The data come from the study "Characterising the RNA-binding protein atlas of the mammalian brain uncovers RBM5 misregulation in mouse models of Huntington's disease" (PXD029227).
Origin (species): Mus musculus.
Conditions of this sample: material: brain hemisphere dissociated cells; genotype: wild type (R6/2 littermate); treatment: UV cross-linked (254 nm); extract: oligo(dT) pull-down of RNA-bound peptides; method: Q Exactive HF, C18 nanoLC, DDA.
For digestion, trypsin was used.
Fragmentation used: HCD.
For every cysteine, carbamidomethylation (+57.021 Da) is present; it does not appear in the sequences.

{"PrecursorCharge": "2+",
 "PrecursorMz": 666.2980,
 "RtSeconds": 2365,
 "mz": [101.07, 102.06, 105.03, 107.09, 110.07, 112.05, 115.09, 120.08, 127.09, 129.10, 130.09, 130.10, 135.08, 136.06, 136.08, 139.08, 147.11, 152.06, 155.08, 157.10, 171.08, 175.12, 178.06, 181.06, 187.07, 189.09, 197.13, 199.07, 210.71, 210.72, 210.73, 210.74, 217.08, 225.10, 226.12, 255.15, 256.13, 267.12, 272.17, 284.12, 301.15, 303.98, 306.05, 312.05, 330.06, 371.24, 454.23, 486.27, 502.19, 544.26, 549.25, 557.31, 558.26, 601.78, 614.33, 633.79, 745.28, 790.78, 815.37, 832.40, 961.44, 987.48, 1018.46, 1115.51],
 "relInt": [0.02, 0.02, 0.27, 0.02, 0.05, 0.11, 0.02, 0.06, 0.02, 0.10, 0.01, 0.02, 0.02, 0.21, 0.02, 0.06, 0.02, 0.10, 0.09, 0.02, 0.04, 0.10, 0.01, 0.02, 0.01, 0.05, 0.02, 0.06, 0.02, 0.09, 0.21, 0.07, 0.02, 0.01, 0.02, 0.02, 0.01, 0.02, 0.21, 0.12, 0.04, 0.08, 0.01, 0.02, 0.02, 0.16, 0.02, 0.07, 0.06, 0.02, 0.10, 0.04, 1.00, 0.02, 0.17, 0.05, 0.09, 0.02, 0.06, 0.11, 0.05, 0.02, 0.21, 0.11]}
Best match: ESPGEW(+31.99)GADVPR [highly likely]
Calculated mass: 1330.5790 Da
Matched intensity: 59%
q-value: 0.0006
Source protein: non-specific serine/threonine protein kinase (Lmtk3, A0A3B2WCD2)
Residues: 897-908
Species: Mus musculus
Precursor neutral mass: 1330.581 Da
Fragment ions: 102.06 [a1], 127.09 [internal PG-CO], 155.08 [internal PG], 175.12 [y1], 187.07 [internal GE], 189.09 [a2], 197.13 [internal VP], 199.07 [b2-H2O], 217.08 [b2], 255.15 [y2-NH3], 272.17 [y2], 284.12 [internal PGE], 371.24 [y3], 486.27 [y4], 502.19 [internal PGEW(+31.99)], 549.25 [y10-H2O++], 557.31 [y5], 558.26 [y10++], 601.78 [y11++], 614.33 [y6], 815.37 [y7-NH3], 832.40 [y7], 961.44 [y8], 1018.46 [y9], 1115.51 [y10]